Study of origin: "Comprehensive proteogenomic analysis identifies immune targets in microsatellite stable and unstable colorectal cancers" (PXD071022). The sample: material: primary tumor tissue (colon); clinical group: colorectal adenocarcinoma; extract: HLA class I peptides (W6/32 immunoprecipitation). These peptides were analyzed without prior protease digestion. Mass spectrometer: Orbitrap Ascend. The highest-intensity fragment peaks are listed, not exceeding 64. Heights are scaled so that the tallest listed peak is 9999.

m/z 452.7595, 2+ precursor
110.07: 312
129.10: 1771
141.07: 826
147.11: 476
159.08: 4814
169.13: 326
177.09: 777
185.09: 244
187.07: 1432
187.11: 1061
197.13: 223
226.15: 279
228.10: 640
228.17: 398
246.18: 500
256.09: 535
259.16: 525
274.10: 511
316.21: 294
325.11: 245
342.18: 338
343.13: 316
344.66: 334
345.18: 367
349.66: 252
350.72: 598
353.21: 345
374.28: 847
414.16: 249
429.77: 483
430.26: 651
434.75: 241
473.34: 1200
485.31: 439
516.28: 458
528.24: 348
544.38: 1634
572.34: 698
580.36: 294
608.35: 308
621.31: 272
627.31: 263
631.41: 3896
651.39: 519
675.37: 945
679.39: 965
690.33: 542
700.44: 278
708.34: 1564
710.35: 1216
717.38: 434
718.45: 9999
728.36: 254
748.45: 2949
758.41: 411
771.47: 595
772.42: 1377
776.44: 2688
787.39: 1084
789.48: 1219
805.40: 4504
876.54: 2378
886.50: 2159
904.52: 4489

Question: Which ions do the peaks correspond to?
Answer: y1 147.11 | y2 246.18 | y3 374.28 | y4 473.34 | y5 544.38 | y6 631.41 | y6^2 316.21 | y7 718.45 | y8 789.48 | b2 187.07 | b3 274.10 | b8 758.41 | y1-H2O 129.10 | y2-H2O 228.17 | y7-H2O 700.44 | y7-H2O^2 350.72 | y8-H2O 771.47 | b3-H2O 256.09 | b4-H2O 343.13 | b5-H2O 414.16 | a2 159.08 | int(SSAV) 345.18

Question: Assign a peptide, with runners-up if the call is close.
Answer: DASSAVKVK (prob. 99%)
Apparently also in the isolation window: VPSAAHHSV [z=2] - b2 197.13 | y3 342.18 | y6 621.31 | y7 708.34 | b8 787.39 | y8 805.40